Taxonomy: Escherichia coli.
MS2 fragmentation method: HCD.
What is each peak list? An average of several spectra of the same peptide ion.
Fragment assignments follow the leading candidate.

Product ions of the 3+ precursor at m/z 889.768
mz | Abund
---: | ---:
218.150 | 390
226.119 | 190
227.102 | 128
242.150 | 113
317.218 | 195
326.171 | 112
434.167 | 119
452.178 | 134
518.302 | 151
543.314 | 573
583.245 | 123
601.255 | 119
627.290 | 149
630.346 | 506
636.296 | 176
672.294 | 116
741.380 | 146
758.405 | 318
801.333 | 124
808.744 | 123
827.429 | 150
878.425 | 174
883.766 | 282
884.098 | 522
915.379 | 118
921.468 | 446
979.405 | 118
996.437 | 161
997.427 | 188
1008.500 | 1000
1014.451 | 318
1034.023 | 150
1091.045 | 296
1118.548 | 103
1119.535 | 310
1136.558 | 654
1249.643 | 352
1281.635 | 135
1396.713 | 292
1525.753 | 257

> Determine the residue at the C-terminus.
Lysine, K.

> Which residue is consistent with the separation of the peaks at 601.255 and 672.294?
The spacing of 71.039 matches alanine (A), whose residue mass is 71.037.

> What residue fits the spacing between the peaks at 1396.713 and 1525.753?
The match is glutamate (E): gap 129.040, residue mass 129.043.

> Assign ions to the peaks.
218.150 y2 | 317.218 y3 | 543.314 y5 | 630.346 y6 | 758.405 y7 | 921.468 y8 | 1008.500 y9 | 1136.558 y10 | 1249.643 y11 | 1396.713 y12 | 1525.753 y13 | 827.429 y14²⁺ | 1034.023 y18²⁺ | 1091.045 y19²⁺ | 601.255 b5 | 672.294 b6 | 801.333 b7 | 915.379 b8 | 1014.451 b9 | 636.296 b11²⁺ | 741.380 y7-NH3 | 1118.548 y10-H2O | 1119.535 y10-NH3 | 583.245 b5-H2O | 996.437 b9-H2O | 997.427 b9-NH3 | 627.290 b11-H2O²⁺ | 883.766 precursor-H2O³⁺ | 884.098 precursor-NH3³⁺ | 227.102 internal PE | 242.150 internal LQ | 326.171 internal PEV | 518.302 internal KEFL

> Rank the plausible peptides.
EDNKNAENVKEFLQSYQSPEVAK
ID confidence: high, 99%

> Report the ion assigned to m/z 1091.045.
m/z 1091.045 is labelled y19²⁺, which refers to the last 19 residues (NAENVKEFLQSYQSPEVAK), charge 2+.

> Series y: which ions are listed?
y2, y3, y5, y6, y7, y8, y9, y10, y11, y12, y13, y14, y18 and y19.

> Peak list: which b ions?
b5, b6, b7, b8, b9 and b11.